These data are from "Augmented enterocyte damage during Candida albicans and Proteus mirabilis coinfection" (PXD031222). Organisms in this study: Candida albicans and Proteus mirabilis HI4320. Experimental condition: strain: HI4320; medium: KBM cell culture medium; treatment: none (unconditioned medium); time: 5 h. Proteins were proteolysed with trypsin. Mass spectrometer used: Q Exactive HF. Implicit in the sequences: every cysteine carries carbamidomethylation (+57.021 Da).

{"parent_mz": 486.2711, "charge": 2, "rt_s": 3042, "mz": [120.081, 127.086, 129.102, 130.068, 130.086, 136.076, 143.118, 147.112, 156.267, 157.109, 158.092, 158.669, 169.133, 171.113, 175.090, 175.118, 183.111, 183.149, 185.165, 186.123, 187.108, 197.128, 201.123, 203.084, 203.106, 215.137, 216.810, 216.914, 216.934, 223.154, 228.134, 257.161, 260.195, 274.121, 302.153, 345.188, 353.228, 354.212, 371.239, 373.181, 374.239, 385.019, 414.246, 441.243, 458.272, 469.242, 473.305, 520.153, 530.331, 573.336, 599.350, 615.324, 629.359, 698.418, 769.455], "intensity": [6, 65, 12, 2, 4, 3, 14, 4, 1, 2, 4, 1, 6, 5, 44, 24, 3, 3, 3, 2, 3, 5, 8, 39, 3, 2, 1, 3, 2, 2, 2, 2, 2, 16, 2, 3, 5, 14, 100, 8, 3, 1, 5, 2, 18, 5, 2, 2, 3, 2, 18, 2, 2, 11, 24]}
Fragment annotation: [(175.12, "y1 +R"), (371.24, "y3 +PV"), (599.35, "y5 +ID"), (698.42, "y6 +V"), (769.46, "y7 +A"), (203.08, "b2 +AM"), (274.12, "b3 +A"), (157.11, "y1-H2O"), (158.09, "y1-NH3"), (257.16, "y2-NH3"), (353.23, "y3-H2O"), (354.21, "y3-NH3"), (469.24, "y4-NH3"), (175.09, "a2"), (143.12, "internal AV-CO"), (169.13, "internal PV-CO"), (171.11, "internal AV"), (197.13, "internal PV"), (302.15, "internal MAV")]
Assignment: AMAVIDPVR (confidence 0.99)
Molecular formula: C42H74N12O12S
Calculated monoisotopic mass: 970.5270 Da
Matched intensity: 64%
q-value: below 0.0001
Source protein: Glutamine--tRNA ligase (glnS, B4EV71)
Organism: Proteus mirabilis
Neutral mass: 970.528 Da